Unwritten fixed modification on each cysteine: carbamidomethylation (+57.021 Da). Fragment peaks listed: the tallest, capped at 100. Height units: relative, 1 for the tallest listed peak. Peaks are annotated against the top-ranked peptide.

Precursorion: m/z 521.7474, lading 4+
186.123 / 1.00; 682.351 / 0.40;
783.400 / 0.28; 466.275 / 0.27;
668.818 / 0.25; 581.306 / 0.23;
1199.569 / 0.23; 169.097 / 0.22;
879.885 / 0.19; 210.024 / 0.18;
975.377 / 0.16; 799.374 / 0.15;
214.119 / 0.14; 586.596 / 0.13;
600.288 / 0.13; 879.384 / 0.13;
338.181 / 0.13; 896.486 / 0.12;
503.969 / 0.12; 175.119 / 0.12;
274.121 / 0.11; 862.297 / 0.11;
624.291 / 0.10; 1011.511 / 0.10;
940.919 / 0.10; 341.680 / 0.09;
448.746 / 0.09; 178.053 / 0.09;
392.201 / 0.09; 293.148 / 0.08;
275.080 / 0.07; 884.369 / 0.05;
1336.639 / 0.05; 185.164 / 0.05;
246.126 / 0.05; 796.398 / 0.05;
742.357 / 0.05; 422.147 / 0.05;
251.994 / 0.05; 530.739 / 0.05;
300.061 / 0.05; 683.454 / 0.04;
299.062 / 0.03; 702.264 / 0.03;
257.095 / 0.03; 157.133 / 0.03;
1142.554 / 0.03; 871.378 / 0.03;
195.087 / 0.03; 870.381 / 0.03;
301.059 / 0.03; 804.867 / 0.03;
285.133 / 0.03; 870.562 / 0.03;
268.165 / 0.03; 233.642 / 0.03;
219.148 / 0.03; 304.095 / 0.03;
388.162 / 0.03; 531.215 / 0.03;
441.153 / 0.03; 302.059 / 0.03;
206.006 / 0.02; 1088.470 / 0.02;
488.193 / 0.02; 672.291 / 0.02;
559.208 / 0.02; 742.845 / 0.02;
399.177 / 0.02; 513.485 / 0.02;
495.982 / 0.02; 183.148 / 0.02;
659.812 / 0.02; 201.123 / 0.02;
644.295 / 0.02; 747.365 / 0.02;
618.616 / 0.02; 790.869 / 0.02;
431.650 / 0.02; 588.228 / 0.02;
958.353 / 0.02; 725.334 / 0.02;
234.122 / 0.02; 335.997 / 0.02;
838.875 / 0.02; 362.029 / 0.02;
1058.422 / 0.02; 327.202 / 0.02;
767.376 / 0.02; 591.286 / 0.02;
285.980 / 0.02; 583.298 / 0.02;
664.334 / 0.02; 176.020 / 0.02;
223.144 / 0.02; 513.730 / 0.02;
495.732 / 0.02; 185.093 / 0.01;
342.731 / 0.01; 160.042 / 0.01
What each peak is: 175.12 = y1 +R, 338.18 = y2 +Y, 466.28 = y3 +K, 233.64 = y3++, 581.31 = y4 +D, 682.35 = y5 +T, 341.68 = y5++, 783.40 = y6 +T, 392.20 = y6++, 896.49 = y7 +L, 448.75 = y7++, 1011.51 = y8 +D, 1142.55 = y9 +M, 1199.57 = y10 +G, 600.29 = y10++, 1336.64 = y11 +H, 668.82 = y11++, 742.36 = y12++ +F, 799.37 = y13++ +N, 879.38 = y14++ +C, 586.60 = y14+++, 624.29 = y15+++ +L, 214.12 = b2 +NV, 327.20 = b3 +L, 664.33 = y5-H2O, 591.29 = y10-H2O++, 659.81 = y11-H2O++, 790.87 = y13-NH3++, 870.38 = y14-H2O++, 186.12 = a2, 195.09 = internal HG, 246.13 = internal LC-CO, 274.12 = internal LC, 275.08 = internal CN, 285.13 = internal FH, 304.10 = internal GMD, 388.16 = internal LCN, 399.18 = internal NFH, 422.15 = internal CNF, 441.15 = internal HGMD, 559.21 = internal CNFH, 879.89 = y14++ isotope
Potential peptides: {"NVLCNFHGMDLTTDKYR": "99%"}
Modified residues: only the fixed ones
Molecular formula: C89H138N26O28S2
Monoisotopic mass: 2082.9615 Da
Cleavages seen: 15 of 16
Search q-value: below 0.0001
Source protein: Small ribosomal subunit protein eS1 (RpS3A, P55830)
Measured neutral mass: 2082.960 Da

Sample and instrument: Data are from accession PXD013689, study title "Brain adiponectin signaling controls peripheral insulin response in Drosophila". Source species: Drosophila melanogaster. Sample conditions: material: whole larvae lysate; extract: anti-Myc immunoprecipitation. Proteins were cut into peptides with trypsin. Recorded on Q Exactive.